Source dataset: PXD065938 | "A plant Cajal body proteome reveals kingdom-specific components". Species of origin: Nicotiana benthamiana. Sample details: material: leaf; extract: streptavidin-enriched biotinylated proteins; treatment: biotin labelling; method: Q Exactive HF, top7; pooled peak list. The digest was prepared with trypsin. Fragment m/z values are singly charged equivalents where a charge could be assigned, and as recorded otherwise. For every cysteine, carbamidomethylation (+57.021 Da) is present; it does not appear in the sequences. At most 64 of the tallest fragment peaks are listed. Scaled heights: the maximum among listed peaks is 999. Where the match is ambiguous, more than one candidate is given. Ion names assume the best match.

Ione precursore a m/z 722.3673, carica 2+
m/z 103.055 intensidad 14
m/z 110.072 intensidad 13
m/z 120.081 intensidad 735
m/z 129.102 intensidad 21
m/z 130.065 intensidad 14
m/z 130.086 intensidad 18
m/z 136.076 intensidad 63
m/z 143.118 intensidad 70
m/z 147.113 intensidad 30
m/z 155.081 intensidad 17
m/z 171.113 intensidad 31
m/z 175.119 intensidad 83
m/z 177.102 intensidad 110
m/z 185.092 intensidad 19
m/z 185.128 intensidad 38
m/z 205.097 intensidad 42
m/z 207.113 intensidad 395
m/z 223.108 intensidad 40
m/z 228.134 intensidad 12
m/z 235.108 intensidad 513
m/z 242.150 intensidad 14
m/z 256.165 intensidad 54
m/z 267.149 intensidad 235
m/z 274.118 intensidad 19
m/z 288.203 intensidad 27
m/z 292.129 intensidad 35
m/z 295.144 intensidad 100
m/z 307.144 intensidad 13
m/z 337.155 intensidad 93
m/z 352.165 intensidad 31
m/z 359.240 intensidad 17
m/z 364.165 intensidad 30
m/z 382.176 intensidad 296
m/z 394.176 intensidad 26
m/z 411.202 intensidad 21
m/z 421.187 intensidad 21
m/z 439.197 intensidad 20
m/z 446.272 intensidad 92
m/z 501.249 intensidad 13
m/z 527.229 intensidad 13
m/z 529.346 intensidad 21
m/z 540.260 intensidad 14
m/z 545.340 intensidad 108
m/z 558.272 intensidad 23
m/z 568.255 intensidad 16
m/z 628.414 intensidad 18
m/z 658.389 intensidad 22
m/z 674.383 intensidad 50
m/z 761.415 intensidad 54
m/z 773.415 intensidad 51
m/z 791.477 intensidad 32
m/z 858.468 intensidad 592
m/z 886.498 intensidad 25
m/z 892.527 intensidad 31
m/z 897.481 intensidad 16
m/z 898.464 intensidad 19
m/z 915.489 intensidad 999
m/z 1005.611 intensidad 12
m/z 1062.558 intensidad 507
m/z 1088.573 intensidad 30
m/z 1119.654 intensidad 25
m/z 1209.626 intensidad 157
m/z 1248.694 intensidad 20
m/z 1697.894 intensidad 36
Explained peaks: 175.119 -> y1 +R, 288.203 -> y2 +L, 359.240 -> y3 +A, 446.272 -> y4 +S, 545.340 -> y5 +V, 674.383 -> y6 +E, 761.415 -> y7 +S, 858.468 -> y8 +P, 915.489 -> y9 +G, 1062.558 -> y10 +F, 1209.626 -> y11 +F, 235.108 -> b2 +SF, 382.176 -> b3 +F, 897.481 -> y9-H2O, 898.464 -> y9-NH3, 364.165 -> b3-H2O, 568.255 -> b5-H2O, 207.113 -> a2, 155.081 -> int(GP), 177.102 -> int(FG-CO), 185.092 -> int(PS), 185.128 -> int(AL), 205.097 -> int(FG), 267.149 -> int(FF-CO), 295.144 -> int(FF), 352.165 -> int(FFG), 120.081 -> imm(F)
Sequence: SFFFGPSEVSALR
Conf.: very strong
Modified residues: none | Precursor mass error: +0.4 ppm | Explained intensity: 84% | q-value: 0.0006